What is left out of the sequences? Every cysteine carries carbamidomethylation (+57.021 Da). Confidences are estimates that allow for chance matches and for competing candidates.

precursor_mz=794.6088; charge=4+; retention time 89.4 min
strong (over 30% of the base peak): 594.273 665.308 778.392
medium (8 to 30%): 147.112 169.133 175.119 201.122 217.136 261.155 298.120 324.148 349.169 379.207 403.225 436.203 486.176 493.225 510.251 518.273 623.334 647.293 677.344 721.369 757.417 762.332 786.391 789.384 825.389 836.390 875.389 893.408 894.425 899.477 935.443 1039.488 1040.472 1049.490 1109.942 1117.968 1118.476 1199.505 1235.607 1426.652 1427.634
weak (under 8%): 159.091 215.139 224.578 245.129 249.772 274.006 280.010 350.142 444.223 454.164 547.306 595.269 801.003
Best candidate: IMAGHLSDVDCVQWHPNCNYIATGSSDK (almost certain)
Chemical formula: C134H203N39O45S3; Calculated mass: 3174.3957 Da; Error: +3.3 ppm; Bond coverage: 16 of 27; Neutral mass: 3174.406 Da
Peak identities:
- y7, 665.308
- y6, 594.273
- y8, 778.392
- b19^2+ isotope, 1118.476
- y5, 493.225
- b10, 1039.488
- a2, 217.136
- b11, 1199.505
- b5, 510.251
- b8, 825.389
- b13, 1426.652
- b15^2+, 875.389
- y7-H2O, 647.293
- b19^2+, 1117.968
- b6, 623.334
- y1, 147.112
- y3, 349.169
- int(AGHL), 379.207
- y7-H2O^2+, 324.148
- y4, 436.203
- int(PNCN), 486.176
- int(LS), 201.122
- b2, 245.129
- immonium W, 159.091

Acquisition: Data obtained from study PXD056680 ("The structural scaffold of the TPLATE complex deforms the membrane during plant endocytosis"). Taxonomy: Arabidopsis thaliana. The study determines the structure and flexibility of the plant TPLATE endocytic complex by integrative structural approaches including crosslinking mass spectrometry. Cleavage enzyme: trypsin.